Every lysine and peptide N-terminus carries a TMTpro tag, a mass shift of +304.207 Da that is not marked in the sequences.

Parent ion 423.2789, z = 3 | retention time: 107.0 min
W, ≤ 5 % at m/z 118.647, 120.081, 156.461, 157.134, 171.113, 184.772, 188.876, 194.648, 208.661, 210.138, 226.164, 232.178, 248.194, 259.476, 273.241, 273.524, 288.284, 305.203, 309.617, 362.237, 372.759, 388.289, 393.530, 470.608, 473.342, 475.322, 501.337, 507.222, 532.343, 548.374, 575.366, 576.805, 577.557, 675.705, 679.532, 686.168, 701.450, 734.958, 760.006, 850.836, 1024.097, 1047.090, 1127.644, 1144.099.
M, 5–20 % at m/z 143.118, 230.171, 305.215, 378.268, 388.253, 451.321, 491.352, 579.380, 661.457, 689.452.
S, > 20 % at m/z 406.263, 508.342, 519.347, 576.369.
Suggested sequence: TLGLAGK
ID confidence: 95%
Elemental formula: C45[13C]14H104N10[15N]4O15
Mass error: -0.6 ppm
Explained intensity: 76%
Bonds covered: 6 of 6
Observed mass: 1266.815 Da
Residues the ladder does not order: none
Peak annotations: 451.321 y1, 226.164 y1 2+, 508.342 y2, 579.380 y3, 406.263 b1, 519.347 b2, 576.369 b3, 689.452 b4, 501.337 b2-H2O, 378.268 a1, 491.352 a2, 548.374 a3, 661.457 a4, 143.118 int(LG-CO), 171.113 int(LG), 305.215 intact tag

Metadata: Sample origin: Mus musculus. Cortex synaptic (Triton-insoluble) fraction; urea/thiourea extraction, barocycler trypsin digestion, TMTpro 16plex labelling, high-pH reversed-phase fractionation with concatenation; nanoLC C18 on Orbitrap Eclipse with FAIMS (CV -45/-60/-75), HCD MS2. Digestion was done with trypsin.